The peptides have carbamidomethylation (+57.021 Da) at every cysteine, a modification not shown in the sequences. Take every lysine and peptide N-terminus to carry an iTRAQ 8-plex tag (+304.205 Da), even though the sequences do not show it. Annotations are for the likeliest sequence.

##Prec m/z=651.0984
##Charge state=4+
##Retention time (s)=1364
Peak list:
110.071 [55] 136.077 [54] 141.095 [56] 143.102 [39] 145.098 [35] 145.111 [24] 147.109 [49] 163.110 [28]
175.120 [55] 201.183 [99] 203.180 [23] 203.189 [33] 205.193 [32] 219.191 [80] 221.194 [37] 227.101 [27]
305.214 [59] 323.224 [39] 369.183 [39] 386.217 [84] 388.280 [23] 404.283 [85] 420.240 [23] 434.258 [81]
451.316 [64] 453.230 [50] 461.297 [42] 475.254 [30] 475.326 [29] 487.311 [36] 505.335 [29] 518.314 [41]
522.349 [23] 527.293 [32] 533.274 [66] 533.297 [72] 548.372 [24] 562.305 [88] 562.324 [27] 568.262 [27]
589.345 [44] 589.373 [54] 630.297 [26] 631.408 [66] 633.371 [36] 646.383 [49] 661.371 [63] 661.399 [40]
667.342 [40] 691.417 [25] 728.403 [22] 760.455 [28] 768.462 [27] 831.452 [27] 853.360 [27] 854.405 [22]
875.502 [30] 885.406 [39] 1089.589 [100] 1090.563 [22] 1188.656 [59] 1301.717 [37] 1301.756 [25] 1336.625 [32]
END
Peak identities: 175.120 (y1), 305.214 (tag ion), 404.283 (b1), 453.230 (y3), 475.326 (b2), 568.262 (y4), 589.373 (b3), 633.371 (b6++), 1090.563 (y17-H2O++), 1336.625 (y12)
Sequence: VANM[Oxidation]PKPEASVADVDFMR
P(correct): 90%
Modifications: oxidation on M4; Explained intensity: 16%; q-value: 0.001; Taxon: Arachis hypogaea; Order not fixed by the main ion series: M4-K6, P7-V14, F16-M17

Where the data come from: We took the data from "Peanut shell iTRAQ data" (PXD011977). This sample is of Arachis hypogaea origin. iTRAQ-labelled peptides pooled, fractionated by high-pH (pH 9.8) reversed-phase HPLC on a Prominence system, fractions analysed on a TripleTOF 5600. Experimental condition: run type: fraction series; material: shell; extract: high-pH reversed-phase peptide fraction; itraq channels: mixed treatment conditions. Enzyme: trypsin. What were the spectra measured on? TripleTOF 5600.